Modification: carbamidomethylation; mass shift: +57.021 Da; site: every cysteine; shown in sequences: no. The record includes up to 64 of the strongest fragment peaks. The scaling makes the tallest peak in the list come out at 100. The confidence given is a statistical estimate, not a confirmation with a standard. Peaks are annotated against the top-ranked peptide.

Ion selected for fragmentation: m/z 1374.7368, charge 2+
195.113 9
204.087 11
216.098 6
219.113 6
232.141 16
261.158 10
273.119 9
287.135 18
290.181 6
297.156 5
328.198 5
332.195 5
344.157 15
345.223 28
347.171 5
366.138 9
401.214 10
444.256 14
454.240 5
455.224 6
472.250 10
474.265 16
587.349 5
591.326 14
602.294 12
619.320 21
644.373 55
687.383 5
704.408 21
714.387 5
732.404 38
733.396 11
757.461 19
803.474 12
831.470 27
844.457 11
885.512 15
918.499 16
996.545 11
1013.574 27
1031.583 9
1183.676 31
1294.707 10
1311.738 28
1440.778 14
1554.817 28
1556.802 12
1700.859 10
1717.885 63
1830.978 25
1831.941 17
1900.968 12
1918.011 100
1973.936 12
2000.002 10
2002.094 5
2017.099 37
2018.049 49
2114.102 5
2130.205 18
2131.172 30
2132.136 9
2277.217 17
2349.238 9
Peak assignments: 232.14 [y2], 345.22 [y3], 474.27 [y4], 587.35 [y5], 644.37 [y6], 757.46 [y7], 885.51 [y8], 1013.57 [y9], 1183.68 [y11], 1311.74 [y12], 1440.78 [y13], 1554.82 [y14], 1717.89 [y15], 1830.98 [y16], 1918.01 [y17], 2277.22 [y20], 401.21 [b4], 472.25 [b5], 619.32 [b6], 732.40 [b7], 831.47 [b8], 918.50 [b9], 1031.58 [b10], 328.20 [y3-NH3], 996.55 [y9-NH3], 1294.71 [y12-NH3], 1700.86 [y15-NH3], 1900.97 [y17-NH3], 454.24 [b5-H2O], 455.22 [b5-NH3], 602.29 [b6-NH3], 714.39 [b7-H2O], 444.26 [a5], 591.33 [a6], 704.41 [a7], 803.47 [a8], 216.10 [SQ internal], 219.11 [AF internal], 261.16 [FL internal], 273.12 [GSQ internal], 287.14 [SQA internal], 332.20 [AFL internal], 344.16 [GSQA internal], 347.17 [QAF internal]
Peptide: KGSQAFLVSIYNEQGIQQIGLELGR (prob. 0.99)
Modified residues: none
Molecular formula: C122H198N34O38
Monoisotopic mass: 2747.4606 Da
Error: -0.6 ppm
Precursor neutral mass: 2747.459 Da
Order taken from the database: K1-Q4, G15-I16, G24-R25

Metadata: Taxon: Homo sapiens. Sample details: health: Merkel cell carcinoma; material: extracellular vesicles (exosomes) from cell culture; strain: MCC13. Proteins were cut into peptides with trypsin. Fragmented by HCD.